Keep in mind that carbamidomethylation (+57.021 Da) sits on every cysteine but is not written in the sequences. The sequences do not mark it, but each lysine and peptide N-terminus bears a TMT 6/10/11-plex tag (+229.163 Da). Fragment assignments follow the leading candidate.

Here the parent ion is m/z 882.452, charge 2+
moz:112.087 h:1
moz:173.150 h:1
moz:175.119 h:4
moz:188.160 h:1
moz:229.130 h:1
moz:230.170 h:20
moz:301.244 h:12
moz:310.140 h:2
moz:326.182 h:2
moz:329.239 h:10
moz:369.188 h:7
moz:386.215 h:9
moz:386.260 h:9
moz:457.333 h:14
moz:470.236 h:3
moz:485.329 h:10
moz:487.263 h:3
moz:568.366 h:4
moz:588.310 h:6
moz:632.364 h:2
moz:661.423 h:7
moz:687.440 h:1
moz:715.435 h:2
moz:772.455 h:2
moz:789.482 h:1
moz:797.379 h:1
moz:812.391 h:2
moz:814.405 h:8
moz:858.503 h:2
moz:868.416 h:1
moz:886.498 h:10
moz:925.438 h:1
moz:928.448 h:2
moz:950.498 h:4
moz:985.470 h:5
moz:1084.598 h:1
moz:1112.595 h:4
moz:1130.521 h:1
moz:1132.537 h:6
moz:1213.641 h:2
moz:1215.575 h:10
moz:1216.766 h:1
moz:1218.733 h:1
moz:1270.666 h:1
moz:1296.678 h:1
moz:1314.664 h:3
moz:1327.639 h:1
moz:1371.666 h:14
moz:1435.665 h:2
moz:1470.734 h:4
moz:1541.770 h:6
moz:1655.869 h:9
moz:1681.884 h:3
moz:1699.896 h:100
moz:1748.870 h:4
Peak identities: 112.087: imm(R-NH3), 175.119: y1, 230.170: cleaved tag, 301.244: a1, 329.239: b1, 369.188: y4-NH3, 386.215: y4, 386.260: b2, 457.333: a3, 470.236: y5-NH3, 485.329: b3, 487.263: y5, 568.366: b4-CH4SO, 588.310: y6, 632.364: b4, 715.435: b5-CH4SO, 772.455: b6-CH4SO, 797.379: y8-NH3, 814.405: y8, 886.498: b7-CH4SO, 928.448: y9, 950.498: b7, 985.470: y10, 1112.595: b9-CH4SO, 1132.537: y11, 1213.641: b10-CH4SO, 1215.575: y12-CH4SO, 1371.666: y14-CH4SO, 1435.665: y14
Best match: VGVM(ox)FGNPETTPGGR
Confidence: 0.99
Molecular formula: C73[13C]4H123N20[15N]O24S | Bond coverage: 11 of 14 | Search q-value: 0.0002 | Neutral mass: 1762.889 Da

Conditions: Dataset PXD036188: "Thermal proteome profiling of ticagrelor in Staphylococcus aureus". Taxon: Staphylococcus aureus. Sample details: tmt mix: ticagrelor doses and temperatures (2D thermal proteome profiling). Enzyme used for proteolysis: trypsin. Instrument | Q Exactive.